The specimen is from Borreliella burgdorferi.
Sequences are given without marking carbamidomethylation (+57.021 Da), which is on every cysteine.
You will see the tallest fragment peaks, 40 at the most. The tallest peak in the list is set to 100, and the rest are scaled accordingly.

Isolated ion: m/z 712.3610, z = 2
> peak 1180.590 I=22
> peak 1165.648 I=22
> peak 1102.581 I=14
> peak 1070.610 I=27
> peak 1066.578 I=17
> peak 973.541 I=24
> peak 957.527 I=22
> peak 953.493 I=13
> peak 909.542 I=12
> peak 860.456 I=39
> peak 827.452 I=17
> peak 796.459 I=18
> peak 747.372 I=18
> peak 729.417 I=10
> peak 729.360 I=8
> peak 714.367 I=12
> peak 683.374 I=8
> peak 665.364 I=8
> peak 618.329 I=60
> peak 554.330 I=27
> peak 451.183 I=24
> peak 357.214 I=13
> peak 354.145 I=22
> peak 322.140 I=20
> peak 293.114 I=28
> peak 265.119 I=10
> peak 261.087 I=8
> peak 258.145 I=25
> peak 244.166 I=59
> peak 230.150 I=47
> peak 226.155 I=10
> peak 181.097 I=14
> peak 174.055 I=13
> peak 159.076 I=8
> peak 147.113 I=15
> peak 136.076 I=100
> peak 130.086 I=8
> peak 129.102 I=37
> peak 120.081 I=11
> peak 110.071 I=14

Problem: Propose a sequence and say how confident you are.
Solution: SAYEILEPM(+15.99)LNK - 99%

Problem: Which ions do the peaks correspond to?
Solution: 147.11 (y1) | 618.33 (y5) | 747.37 (y6) | 860.46 (y7) | 973.54 (y8) | 1102.58 (y9) | 159.08 (b2) | 322.14 (b3) | 451.18 (b4) | 129.10 (y1-18) | 130.09 (y1-17) | 357.21 (y3-17) | 554.33 (y5-64) | 683.37 (y6-64) | 729.36 (y6-18) | 796.46 (y7-64) | 909.54 (y8-64) | 136.08 (imm Y)

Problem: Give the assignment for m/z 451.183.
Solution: The peak at m/z 451.183 comes from b4, that is, the first 4 residues (SAYE), charge 1+.

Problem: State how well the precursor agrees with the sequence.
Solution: A theoretical m/z of 712.3605 puts the error at +0.7 ppm.